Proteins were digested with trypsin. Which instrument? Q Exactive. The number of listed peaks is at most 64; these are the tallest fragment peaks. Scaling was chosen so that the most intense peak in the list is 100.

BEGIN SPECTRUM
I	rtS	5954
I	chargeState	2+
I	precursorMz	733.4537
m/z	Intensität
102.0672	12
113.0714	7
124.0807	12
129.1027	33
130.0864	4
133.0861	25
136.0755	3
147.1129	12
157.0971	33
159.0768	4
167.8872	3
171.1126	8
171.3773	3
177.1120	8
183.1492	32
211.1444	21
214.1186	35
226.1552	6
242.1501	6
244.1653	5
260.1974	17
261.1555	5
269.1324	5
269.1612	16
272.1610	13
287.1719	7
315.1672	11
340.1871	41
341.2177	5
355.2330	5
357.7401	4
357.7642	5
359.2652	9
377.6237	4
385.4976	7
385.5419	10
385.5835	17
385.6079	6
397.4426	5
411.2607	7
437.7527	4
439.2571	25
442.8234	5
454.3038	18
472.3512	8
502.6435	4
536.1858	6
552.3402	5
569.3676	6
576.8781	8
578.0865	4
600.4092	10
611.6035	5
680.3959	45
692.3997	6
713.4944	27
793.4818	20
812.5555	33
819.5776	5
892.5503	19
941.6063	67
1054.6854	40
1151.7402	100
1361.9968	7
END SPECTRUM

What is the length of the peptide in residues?
Residues: 13.

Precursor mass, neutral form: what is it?
Neutral mass = 2 × (m/z − 1.00728) = 1464.893 Da.

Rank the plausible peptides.
#1 (carb)-LGTPLEVLQIVLK	90%

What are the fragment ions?
129.1027,a1
130.0864,y1-NH3
147.1129,y1
157.0971,b1
159.0768,int GT
183.1492,int PL-CO
211.1444,int PL
214.1186,b2
242.1501,int LQ
260.1974,y2
287.1719,a3
315.1672,b3
340.1871,int PLE
341.2177,int VLQ
355.2330,int LQI
359.2652,y3
439.2571,int PLEV
454.3038,int VLQI
472.3512,y4
552.3402,int PLEVL
600.4092,y5
680.3959,int PLEVLQ
713.4944,y6
812.5555,y7
941.6063,y8
1054.6854,y9
1151.7402,y10

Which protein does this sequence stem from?
Ferritin (ftnA, A0A0B7GY71, Treponema phagedenis), residues 80 to 92.

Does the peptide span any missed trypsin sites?
No.

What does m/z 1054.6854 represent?
m/z 1054.6854 represents y9, namely the last 9 residues (LEVLQIVLK), charge 1+.